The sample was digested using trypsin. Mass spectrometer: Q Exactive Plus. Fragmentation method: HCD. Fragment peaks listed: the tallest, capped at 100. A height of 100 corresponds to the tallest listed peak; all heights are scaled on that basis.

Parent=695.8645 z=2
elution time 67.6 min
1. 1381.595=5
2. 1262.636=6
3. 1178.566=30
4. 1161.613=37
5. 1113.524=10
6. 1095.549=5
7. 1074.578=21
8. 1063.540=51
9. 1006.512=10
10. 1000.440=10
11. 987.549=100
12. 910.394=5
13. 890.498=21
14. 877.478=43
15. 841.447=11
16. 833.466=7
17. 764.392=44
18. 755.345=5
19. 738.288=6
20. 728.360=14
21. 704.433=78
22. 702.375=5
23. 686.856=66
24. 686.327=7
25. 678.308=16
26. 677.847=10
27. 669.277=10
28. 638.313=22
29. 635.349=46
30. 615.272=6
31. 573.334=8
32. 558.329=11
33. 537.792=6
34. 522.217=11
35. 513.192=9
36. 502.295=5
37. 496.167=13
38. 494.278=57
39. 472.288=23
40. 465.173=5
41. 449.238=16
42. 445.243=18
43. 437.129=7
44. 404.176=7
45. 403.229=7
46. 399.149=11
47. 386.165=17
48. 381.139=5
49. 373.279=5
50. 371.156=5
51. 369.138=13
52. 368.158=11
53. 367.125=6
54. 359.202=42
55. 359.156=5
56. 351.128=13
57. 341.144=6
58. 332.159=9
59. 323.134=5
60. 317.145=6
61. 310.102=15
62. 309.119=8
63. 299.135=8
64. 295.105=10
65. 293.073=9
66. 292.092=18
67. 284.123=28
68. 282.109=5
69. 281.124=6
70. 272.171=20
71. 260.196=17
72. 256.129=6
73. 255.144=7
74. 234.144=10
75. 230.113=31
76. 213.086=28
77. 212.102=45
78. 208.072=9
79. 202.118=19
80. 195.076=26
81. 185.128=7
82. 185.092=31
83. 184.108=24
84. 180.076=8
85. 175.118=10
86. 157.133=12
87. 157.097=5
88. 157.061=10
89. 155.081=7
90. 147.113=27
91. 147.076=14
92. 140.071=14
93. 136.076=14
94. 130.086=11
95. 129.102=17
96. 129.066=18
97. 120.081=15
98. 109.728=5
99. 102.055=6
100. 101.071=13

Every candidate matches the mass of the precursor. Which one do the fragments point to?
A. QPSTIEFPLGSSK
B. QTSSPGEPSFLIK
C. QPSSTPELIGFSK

The answer is QTSSPGEPSFLIK, option B. How many b and y ions does each candidate match? 2 for A, 13 for B and 3 for C.

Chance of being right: 0.99
Explained peaks: 101.071 = a1 | 102.055 = immonium E | 120.081 = immonium F | 129.102 = y1-H2O | 130.086 = y1-NH3 | 147.113 = y1 | 155.081 = internal-PG | 157.097 = internal-SP-CO | 185.092 = internal-SP | 202.118 = a2 | 212.102 = b2-H2O | 213.086 = b2-NH3 | 230.113 = b2 | 260.196 = y2 | 284.123 = internal-PGE | 299.135 = b3-H2O | 317.145 = b3 | 332.159 = internal-PSF | 371.156 = internal-SPGE | 373.279 = y3 | 386.165 = b4-H2O | 404.176 = b4 | 445.243 = internal-PSFL | 494.278 = y9(2+) | 537.792 = y10(2+) | 558.329 = internal-PSFLI | 615.272 = internal-PGEPSF | 669.277 = b7-H2O | 686.856 = precursor-H2O(2+) | 704.433 = y6 | 890.498 = y8 | 987.549 = y9 | 1000.440 = b10-H2O | 1074.578 = y10 | 1113.524 = b11-H2O | 1161.613 = y11
Probable co-eluting peptide: NPDGELEYLSPR, 2+, precursor 695.34. Ions: 175.118 = y1 | 272.171 = y2 | 359.202 = y3 | 472.288 = y4 | 513.192 = b5 | 635.349 = y5 | 764.392 = y6 | 877.478 = y7 | 1006.512 = y8 | 1063.540 = y9 | 1178.566 = y10